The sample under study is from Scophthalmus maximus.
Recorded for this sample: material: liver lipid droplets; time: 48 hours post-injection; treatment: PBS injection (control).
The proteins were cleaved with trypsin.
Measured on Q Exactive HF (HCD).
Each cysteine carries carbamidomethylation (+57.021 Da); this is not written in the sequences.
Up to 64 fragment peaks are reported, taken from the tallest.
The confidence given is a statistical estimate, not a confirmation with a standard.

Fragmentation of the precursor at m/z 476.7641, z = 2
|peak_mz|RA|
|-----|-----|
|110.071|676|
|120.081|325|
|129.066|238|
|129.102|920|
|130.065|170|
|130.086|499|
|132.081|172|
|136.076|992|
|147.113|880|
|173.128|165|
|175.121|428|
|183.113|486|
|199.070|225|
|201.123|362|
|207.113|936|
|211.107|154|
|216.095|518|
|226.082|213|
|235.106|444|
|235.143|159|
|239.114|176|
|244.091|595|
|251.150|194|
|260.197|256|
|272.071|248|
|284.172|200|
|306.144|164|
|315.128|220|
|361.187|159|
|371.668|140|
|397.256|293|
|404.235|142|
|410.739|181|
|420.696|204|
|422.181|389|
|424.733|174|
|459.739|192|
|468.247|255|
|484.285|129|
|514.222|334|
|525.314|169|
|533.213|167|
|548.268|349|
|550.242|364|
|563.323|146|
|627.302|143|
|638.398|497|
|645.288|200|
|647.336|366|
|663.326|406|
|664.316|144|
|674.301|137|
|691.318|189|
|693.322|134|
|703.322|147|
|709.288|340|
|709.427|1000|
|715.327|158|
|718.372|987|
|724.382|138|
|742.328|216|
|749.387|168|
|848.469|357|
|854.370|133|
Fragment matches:
ion	m/z
imm H	110.07
y1-H2O	129.10
y1-NH3	130.09
y1	147.11
a2	216.10
b2-H2O	226.08
b2	244.09
y2	260.20
b3	315.13
y3	397.26
y7-H2O++	410.74
parent-NH3++	468.25
y4	525.31
y5	638.40
b6	693.32
y6	709.43
Top hit: NEALQHIK
Probability correct: 99%
Modifications: none; Mass error: -0.1 ppm; Intensity explained: 35%; Neutral mass: 951.514 Da; Order not fixed by the main ion series: N1-E2
Probably mixed in: AYAVSQADK (2+, m/z 476.74): b2 235.11, b3 306.14, y5 548.27, y6 647.34, y7 718.37